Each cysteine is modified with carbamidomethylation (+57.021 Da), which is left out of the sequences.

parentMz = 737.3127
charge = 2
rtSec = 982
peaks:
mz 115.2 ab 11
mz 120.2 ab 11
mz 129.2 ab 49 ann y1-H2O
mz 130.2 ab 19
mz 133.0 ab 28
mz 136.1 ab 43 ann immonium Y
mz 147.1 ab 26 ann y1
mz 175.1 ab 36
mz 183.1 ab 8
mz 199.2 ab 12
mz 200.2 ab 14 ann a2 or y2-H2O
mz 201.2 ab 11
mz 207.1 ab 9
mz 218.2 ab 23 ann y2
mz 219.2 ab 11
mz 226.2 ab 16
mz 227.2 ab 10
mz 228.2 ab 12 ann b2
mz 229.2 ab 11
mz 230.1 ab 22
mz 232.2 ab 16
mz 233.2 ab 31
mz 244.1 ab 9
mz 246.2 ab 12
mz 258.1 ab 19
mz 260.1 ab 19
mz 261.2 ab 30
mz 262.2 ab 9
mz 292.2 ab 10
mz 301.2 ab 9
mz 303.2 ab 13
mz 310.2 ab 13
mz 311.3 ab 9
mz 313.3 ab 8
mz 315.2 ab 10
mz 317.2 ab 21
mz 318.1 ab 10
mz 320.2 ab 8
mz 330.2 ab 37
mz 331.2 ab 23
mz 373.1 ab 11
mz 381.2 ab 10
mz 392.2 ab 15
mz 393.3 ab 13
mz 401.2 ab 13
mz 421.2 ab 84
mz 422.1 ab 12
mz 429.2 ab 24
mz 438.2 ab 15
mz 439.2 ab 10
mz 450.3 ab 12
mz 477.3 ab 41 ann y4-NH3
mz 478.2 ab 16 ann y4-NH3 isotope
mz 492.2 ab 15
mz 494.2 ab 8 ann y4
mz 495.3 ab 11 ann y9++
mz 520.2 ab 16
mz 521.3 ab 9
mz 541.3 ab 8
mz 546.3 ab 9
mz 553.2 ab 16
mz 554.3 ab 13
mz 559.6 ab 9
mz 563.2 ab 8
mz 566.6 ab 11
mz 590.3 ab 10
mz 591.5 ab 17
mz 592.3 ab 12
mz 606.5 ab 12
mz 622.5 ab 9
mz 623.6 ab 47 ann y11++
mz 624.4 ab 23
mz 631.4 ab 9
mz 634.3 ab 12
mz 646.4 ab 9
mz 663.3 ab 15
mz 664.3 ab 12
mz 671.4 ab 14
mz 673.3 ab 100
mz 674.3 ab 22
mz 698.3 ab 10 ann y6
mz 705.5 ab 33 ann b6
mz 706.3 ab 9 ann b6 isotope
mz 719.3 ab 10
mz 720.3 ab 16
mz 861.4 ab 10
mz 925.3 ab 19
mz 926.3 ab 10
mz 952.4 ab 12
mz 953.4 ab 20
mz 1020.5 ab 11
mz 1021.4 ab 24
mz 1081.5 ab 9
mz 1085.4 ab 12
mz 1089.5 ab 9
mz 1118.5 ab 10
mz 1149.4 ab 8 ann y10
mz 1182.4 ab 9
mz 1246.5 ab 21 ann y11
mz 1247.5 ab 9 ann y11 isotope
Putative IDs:
1. INPCGYAGM(ox)EM(ox)AK: high, 99%
PTMs: oxidation on M9 and oxidation on M11; Molecular formula: C60H96N16O21S3; Calculated monoisotopic mass: 1472.6098 Da; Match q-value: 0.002; Precursor neutral mass: 1472.611 Da; Order taken from the database: I1-N2, G5-Y6, G8-M9, E10-M11

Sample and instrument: Taxon: Escherichia coli. Recorded for this sample: material: cell pellet; medium: Mueller-Hinton II broth; time: overnight culture. enzyme=trypsin. Instrument = Orbitrap Fusion Lumos; fragmentation = HCD. Expect fragment mass errors of up to 0.5 m/z.